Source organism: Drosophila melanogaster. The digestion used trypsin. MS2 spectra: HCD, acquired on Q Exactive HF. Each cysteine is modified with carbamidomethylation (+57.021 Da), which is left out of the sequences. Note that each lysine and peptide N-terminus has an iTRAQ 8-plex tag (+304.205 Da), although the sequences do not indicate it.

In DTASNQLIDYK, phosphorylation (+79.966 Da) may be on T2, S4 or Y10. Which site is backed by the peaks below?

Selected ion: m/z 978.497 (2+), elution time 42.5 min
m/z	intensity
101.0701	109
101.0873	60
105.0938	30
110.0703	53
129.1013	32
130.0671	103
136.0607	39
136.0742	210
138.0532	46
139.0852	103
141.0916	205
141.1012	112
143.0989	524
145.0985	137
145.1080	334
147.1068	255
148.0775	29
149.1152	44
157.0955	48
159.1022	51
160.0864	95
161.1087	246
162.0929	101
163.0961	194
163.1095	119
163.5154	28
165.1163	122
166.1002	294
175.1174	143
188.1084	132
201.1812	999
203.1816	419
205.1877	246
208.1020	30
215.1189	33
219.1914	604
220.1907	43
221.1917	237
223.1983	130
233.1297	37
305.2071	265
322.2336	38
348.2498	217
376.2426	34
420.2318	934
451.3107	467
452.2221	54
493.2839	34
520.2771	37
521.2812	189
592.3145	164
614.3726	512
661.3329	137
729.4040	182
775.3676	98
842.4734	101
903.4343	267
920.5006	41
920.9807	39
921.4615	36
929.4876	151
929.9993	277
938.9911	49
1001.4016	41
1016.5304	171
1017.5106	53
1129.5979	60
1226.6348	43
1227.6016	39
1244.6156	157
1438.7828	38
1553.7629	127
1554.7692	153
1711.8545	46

The peptide is DTAS[Phospho]NQLIDYK, with the modification on S4. The assignment to S4 agrees with b(2) at 521.2812 and b(3) at 592.3145, while the assignment to T2 does not. Localization to S4 is in line with y(2) at 614.3726, y(3) at 729.4040 and y(4) at 842.4734; localization to Y10 is not.

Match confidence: very high, 99%
Peak labels:
- Imm-Q, 101.0701
- Imm-Y, 136.0742
- tag ion, 305.2071
- b(1), 420.2318
- y(1), 451.3107
- a(2), 493.2839
- b(2), 521.2812
- b(3), 592.3145
- y(2), 614.3726
- b(4)-H3PO4, 661.3329
- y(3), 729.4040
- b(5)-H3PO4, 775.3676
- y(4), 842.4734
- b(6)-H3PO4, 903.4343
- parent-H3PO4²⁺, 929.4876
- b(6), 1001.4016
- b(7)-H3PO4, 1016.5304
- b(8)-H3PO4, 1129.5979
- b(9)-H3PO4, 1244.6156
- y(10)-H3PO4, 1438.7828